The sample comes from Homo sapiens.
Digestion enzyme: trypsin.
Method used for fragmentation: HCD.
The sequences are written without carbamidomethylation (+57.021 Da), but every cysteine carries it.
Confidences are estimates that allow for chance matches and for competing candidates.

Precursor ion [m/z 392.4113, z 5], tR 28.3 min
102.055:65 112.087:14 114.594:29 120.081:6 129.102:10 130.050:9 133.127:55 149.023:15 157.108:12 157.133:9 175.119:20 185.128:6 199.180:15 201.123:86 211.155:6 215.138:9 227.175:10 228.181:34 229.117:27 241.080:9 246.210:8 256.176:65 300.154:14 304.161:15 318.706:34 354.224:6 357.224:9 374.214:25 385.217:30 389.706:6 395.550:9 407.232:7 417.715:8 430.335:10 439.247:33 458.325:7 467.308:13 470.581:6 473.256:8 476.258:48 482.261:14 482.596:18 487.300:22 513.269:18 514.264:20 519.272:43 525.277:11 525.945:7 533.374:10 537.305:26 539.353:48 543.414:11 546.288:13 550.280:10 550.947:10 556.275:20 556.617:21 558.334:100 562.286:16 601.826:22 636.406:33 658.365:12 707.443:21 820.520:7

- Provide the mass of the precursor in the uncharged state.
  1957.020 Da = 5 × (m/z − 1.00728).

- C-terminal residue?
  Arginine, symbol R.

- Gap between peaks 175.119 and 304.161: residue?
  Observed difference: 129.042. Matching residue: glutamate (E). Residue mass: 129.043.

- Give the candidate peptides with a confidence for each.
  RVEEELEKRKDEIER
ID confidence: 99%

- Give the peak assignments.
  102.055 is Imm-E | 256.176 is b2 | 228.181 is a2 | 439.247 is y10^3+ | 385.217 is b3 | 537.305 is y8^2+ | 601.826 is y9^2+ | 175.119 is y1 | 514.264 is b4 | 482.596 is y11^3+ M+1 | 304.161 is y2 | 112.087 is Imm-R-NH3 | 482.261 is y11^3+ | 546.288 is y4 | 658.365 is y10^2+ | 157.108 is y1-H2O | 525.277 is y12^3+ | 357.224 is a3 | 473.256 is y7^2+ | 120.081 is b2-NH3^2+

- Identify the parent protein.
  Arginine and glutamate-rich protein 1 (ARGLU1, Q9NWB6), residues 141 to 155.